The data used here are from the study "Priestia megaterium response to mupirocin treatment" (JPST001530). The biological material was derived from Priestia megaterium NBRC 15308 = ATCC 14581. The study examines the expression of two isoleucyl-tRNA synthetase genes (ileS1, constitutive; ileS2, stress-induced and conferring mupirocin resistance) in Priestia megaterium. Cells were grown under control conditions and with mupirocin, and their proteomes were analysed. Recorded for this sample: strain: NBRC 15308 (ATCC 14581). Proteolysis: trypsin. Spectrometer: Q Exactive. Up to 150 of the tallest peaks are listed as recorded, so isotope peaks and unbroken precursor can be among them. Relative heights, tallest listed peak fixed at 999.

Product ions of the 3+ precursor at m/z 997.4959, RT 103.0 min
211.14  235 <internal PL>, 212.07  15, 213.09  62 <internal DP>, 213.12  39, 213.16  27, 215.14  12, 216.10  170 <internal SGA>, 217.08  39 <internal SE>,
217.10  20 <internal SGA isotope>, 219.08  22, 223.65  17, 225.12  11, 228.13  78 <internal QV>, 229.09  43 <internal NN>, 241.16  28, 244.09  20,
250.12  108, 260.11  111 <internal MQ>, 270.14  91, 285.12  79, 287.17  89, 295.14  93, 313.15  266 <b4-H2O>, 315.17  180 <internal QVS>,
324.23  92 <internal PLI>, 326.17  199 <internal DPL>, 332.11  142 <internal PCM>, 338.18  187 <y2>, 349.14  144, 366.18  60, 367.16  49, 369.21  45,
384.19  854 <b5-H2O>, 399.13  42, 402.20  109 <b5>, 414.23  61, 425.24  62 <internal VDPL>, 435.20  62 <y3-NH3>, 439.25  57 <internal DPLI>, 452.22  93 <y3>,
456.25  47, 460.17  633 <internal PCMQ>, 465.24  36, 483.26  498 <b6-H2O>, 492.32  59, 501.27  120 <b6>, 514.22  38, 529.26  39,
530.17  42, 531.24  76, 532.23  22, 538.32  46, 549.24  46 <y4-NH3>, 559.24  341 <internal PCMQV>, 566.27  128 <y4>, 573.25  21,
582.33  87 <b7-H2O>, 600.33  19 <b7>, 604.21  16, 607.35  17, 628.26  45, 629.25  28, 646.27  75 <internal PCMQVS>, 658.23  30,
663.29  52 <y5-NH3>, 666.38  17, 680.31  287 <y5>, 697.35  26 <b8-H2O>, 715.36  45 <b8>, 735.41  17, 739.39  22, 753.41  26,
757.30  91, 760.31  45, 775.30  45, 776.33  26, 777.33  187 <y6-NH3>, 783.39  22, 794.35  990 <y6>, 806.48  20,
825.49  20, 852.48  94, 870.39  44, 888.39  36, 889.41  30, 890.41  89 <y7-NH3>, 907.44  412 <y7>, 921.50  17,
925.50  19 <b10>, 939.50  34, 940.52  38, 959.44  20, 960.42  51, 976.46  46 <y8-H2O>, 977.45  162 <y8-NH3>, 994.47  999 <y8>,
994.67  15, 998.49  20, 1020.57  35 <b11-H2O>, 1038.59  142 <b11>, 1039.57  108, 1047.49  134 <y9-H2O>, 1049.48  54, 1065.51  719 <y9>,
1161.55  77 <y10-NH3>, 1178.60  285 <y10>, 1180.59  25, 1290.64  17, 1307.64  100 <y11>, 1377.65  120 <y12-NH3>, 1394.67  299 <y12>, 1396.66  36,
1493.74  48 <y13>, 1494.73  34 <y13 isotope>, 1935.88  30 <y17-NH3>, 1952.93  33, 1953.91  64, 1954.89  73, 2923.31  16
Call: SVSGAVVDPLIPCMQVSELASLNNNNYR
ID confidence: very high, 99%
Molecular formula: C127H208N36O43S2
Cleavages seen: 18 of 27
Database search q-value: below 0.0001
Observed mass: 2989.466 Da
Order taken from the database: S1-A5, P9-L10, P12-Q15, Y27-R28